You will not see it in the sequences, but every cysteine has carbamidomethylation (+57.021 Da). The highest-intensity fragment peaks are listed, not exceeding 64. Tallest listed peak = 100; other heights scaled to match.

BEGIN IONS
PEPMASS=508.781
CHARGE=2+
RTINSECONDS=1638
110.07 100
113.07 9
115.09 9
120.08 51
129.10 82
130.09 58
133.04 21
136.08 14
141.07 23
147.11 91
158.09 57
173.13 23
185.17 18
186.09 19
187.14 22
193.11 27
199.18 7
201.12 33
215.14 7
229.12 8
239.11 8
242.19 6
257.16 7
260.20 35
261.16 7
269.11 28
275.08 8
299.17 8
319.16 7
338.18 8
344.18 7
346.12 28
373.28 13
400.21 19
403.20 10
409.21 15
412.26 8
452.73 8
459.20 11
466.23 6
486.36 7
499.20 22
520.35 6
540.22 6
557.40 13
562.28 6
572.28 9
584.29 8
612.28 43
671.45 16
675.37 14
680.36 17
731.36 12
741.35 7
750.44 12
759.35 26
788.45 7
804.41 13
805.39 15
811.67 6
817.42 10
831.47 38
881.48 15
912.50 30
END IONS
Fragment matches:
m/z 147.11: y1+ +K
m/z 260.20: y2+ +L
m/z 373.28: y3+ +L
m/z 486.36: y4+ +L
m/z 557.40: y5+ +A
m/z 671.45: y6+ +N
m/z 831.47: y7+ +C
m/z 186.09: b2+ +NA
m/z 346.12: b3+ +C
m/z 129.10: y1-H2O+
m/z 130.09: y1-NH3+
m/z 242.19: y2-H2O+
m/z 158.09: a2+
m/z 412.26: NALL internal
m/z 459.20: CNAL internal
m/z 133.04: immonium C(cam)
Suggested sequence: NACNALLLK
Assignment confidence: confident, 99%
Theoretical neutral mass: 1015.5485 Da
Bonds covered: 7 of 8
Neutral mass: 1015.547 Da
Order not fixed by the main ion series: N1-A2
Another precursor seems to contribute: HMTEIFIK, 2+, precursor 509.77. Ions: b2+ 269.11, b4+ 499.20, y4+ 520.35, b5+ 612.28, y6+ 750.44, y7+ 881.48

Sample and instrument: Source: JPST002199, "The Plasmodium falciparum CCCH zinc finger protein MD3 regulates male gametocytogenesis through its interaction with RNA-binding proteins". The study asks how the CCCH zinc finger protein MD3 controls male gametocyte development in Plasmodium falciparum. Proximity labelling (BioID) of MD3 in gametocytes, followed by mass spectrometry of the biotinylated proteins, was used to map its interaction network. The sample: organism: Plasmodium falciparum. The digesting enzyme was trypsin. The fragments were produced by HCD.